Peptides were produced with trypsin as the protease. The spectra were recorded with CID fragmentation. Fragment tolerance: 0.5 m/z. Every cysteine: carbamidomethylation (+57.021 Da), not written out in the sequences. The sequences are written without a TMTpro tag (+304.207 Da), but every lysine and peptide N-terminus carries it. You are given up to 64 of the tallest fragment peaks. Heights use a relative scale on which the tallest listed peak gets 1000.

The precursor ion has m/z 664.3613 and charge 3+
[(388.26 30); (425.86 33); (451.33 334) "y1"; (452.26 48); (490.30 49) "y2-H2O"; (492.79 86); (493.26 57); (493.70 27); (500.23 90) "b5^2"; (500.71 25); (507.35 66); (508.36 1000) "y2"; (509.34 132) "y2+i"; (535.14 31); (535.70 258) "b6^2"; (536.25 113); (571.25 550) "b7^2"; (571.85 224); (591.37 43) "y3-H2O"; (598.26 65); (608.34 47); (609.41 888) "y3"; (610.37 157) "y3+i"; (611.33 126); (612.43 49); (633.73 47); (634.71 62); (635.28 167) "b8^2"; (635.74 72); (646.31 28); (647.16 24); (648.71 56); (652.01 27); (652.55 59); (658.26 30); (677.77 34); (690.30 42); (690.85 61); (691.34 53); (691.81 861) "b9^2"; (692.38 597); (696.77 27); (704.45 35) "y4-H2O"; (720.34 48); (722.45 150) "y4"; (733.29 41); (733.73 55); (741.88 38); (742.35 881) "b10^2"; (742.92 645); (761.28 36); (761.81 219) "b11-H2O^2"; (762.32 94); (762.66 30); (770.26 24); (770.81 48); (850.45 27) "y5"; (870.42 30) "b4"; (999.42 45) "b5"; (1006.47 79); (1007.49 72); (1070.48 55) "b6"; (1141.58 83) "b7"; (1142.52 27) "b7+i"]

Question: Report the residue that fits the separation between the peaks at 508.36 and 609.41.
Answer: The gap amounts to 101.05; the matching residue is threonine (T) at residue mass 101.05.

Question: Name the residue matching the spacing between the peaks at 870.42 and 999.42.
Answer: Taking the difference yields 129.00, in agreement with glutamate (E), residue mass 129.04.

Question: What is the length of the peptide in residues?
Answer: Residues: 12.

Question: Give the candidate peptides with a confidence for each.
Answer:
  LCYEEAAQITGK (secure, 99%)

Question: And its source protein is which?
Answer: Nuclear GTPase SLIP-GC (NUGGC, Q68CJ6), residues 669 to 680.

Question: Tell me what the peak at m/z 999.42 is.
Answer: Peak at m/z 999.42, assigned b5: the first 5 residues (LCYEE), charge 1+.

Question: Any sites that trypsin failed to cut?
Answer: No site was missed.